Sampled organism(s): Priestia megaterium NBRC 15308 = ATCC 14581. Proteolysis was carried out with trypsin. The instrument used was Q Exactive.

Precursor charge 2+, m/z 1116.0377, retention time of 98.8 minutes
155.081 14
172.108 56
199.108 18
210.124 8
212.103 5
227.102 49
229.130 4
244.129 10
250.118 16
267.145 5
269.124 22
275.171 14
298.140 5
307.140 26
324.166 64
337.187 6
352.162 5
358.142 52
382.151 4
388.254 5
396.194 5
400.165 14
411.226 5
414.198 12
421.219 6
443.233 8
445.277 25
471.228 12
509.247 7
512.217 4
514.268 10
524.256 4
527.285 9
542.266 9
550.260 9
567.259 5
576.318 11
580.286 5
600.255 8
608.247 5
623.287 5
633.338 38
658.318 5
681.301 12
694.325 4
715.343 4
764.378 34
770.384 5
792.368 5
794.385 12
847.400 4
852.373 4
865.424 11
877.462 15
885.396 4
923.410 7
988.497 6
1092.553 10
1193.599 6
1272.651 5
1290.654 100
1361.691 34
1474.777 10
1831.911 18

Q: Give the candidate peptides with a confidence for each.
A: GGPGMPEMLAPTSQIMGMGLGAK [99%]

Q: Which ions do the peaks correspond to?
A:
1290.654: y13
358.142: internal MPE
227.102: internal PE
633.338: y7
764.378: y8
1361.691: y14
445.277: y5
269.124: b4
199.108: internal PT
1831.911: y18
877.462: y9
155.081: internal GP
400.165: b5
275.171: y3
414.198: internal PTSQ
471.228: internal PEML
576.318: y6
1092.553: y11
1474.777: y15
542.266: internal PEMLA
527.285: internal PTSQI
923.410: b10-H2O
1193.599: y12
988.497: y10-NH3
212.103: b3
388.254: y4
608.247: b7-H2O
1272.651: y13-H2O
658.318: internal PTSQIM
512.217: internal PGMPE
382.151: b5-H2O
852.373: b9-H2O

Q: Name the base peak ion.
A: For m/z 1290.654, the assignment is y13: the last 13 residues (PTSQIMGMGLGAK), charge 1+.

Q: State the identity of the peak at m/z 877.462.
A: The m/z 877.462 peak is y9, meaning the last 9 residues (IMGMGLGAK), charge 1+.

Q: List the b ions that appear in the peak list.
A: b3, b4 and b5.